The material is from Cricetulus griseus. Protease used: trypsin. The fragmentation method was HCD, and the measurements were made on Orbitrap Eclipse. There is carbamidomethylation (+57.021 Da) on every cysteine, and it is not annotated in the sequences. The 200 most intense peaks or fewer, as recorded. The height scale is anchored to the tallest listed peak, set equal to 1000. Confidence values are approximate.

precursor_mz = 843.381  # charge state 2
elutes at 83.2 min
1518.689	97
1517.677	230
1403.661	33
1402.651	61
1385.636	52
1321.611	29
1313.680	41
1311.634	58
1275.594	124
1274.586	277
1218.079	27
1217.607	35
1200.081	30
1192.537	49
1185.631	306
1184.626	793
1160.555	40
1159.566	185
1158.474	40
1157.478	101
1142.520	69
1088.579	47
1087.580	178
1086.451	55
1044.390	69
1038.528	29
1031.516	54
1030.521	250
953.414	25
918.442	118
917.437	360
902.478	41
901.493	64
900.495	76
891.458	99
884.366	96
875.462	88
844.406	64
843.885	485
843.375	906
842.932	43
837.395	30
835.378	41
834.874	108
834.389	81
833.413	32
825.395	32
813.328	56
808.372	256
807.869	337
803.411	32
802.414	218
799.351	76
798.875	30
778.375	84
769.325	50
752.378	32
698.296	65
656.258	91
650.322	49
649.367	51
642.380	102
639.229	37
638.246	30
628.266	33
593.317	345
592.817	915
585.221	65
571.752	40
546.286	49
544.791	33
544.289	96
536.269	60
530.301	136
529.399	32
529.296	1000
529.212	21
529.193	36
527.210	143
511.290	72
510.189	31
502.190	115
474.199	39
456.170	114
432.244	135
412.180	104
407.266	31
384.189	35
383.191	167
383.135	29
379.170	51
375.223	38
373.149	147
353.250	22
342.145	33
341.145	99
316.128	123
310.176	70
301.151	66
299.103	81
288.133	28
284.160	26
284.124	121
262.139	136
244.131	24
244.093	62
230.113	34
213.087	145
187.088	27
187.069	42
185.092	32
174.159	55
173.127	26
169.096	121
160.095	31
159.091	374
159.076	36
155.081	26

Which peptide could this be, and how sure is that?
APDQDEIDCLPGLDK
Reliability: 99%
Could also be: nothing close

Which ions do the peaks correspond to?
529.296 -> y5, 917.437 -> y8, 807.869 -> y14++, 1274.586 -> y11, 808.372 -> y14++ isotope, 1030.521 -> y9, 1517.677 -> y13, 802.414 -> y7, 1159.566 -> y10, 383.191 -> internal-PGLD, 213.087 -> internal-PD, 527.210 -> b5, 262.139 -> y2, 530.301 -> y5 isotope, 432.244 -> y4, 1275.594 -> y11 isotope, 169.096 -> b2, 284.124 -> b3, 918.442 -> y8 isotope, 456.170 -> internal-PDQD, 834.874 -> precursor-NH3++, 412.180 -> b4, 642.380 -> y6, 1157.478 -> b10, 341.145 -> internal-PDQ, 1518.689 -> y13 isotope, 884.366 -> b8, 656.258 -> b6, 834.389 -> precursor-H2O++, 799.351 -> y14-NH3++, 511.290 -> y5-H2O, 1044.390 -> b9, 698.296 -> internal-PDQDEI, 244.093 -> internal-DQ, 1402.651 -> y12, 1031.516 -> y9 isotope, 1385.636 -> y12-NH3, 769.325 -> b7, 835.378 -> precursor-NH3++ isotope, 1158.474 -> b10 isotope, 375.223 -> y3, 639.229 -> b6-NH3, 384.189 -> a4, 1403.661 -> y12 isotope, 803.411 -> y7 isotope, 185.092 -> internal-PD-CO, 510.189 -> b5-NH3, 638.246 -> b6-H2O, 155.081 -> internal-PG, 244.131 -> y2-H2O

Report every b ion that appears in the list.
b2, b3, b4, b5, b6, b7, b8, b9 and b10.